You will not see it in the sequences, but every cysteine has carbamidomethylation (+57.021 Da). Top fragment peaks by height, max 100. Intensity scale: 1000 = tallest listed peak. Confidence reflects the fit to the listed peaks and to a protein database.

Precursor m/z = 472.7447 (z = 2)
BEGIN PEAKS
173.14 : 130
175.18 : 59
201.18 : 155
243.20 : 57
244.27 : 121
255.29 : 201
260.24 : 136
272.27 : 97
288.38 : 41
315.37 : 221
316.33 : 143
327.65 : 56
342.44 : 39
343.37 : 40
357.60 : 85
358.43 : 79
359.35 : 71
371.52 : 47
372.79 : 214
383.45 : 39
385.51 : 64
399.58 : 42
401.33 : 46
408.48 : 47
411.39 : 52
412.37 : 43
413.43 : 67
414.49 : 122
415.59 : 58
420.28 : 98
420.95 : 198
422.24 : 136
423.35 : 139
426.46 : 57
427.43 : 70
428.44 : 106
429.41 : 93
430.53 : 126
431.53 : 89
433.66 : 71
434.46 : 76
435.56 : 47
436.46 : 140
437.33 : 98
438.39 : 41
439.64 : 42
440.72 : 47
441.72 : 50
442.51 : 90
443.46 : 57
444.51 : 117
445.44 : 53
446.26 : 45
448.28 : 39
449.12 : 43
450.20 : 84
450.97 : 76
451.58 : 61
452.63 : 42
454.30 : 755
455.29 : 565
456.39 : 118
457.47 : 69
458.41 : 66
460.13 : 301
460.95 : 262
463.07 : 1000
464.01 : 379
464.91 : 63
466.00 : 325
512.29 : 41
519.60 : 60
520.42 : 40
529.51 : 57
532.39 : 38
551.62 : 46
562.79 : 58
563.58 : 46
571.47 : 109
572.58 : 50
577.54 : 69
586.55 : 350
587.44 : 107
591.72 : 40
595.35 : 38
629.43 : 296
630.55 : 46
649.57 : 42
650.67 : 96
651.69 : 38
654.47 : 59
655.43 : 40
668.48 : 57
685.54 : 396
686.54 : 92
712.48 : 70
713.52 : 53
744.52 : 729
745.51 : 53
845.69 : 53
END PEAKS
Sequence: EAGGTREPK
How sure: strong, 90%
Chemical formula: C38H65N13O15 | Calculated mass: 943.4723 Da | Error: +2.7 ppm | Intensity explained: 13% | Bonds covered: 3 of 8 | Protein match: PH and SEC7 domain-containing protein 4 (PSD4, Q8NDX1) | Position in protein: 1003-1011 | Taxon: Homo sapiens | Measured neutral mass: 943.475 Da | Order not shown by the fragments: E1-A2, T5-E7, P8-K9
Ion assignments:
173.14  a2
201.18  b2
244.27  y2
315.37  b4
372.79  y7²⁺
744.52  y7
745.51  y7+i

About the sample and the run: Taxonomy: Homo sapiens. Proteins were proteolysed with trypsin. Fragmentation by CID. Fragment tolerance: 0.5 m/z.